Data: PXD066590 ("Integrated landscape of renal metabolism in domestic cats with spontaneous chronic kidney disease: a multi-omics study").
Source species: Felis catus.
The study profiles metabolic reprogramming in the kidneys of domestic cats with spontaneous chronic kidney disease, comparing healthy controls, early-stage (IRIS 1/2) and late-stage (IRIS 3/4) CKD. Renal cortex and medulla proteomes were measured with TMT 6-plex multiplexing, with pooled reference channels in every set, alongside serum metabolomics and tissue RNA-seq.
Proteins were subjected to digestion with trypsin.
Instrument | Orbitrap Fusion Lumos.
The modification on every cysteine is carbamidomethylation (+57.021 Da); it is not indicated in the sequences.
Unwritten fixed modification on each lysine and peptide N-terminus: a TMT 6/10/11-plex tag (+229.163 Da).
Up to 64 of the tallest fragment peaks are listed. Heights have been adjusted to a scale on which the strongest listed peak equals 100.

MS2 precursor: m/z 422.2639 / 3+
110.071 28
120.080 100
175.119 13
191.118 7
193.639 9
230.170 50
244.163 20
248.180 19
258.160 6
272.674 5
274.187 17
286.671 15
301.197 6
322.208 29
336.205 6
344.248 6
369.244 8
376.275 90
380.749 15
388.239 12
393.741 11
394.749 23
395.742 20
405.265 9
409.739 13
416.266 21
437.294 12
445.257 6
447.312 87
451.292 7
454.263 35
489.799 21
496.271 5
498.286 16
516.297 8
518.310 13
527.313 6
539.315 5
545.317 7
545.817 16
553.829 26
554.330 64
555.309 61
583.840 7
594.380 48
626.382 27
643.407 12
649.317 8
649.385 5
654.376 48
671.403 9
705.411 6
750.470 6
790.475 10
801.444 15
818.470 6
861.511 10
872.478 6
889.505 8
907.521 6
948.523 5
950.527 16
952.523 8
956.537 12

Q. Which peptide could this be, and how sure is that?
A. REGVFAK [very strong]

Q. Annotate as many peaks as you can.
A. [(376.28, "y1"), (447.31, "y2"), (594.38, "y3"), (750.47, "y5"), (193.64, "b1 2+"), (258.16, "b2 2+"), (286.67, "b3 2+"), (671.40, "b4"), (336.21, "b4 2+"), (818.47, "b5"), (409.74, "b5 2+"), (889.51, "b6"), (445.26, "b6 2+"), (498.29, "b2-NH3"), (554.33, "b3-H2O"), (555.31, "b3-NH3"), (654.38, "b4-NH3"), (801.44, "b5-NH3"), (872.48, "b6-NH3"), (643.41, "a4"), (790.48, "a5"), (861.51, "a6"), (120.08, "immonium F"), (230.17, "tag ion")]

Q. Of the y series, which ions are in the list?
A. y1, y2, y3 and y5.

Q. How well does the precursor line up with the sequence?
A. We calculate m/z 422.2641, so the error is -0.5 ppm.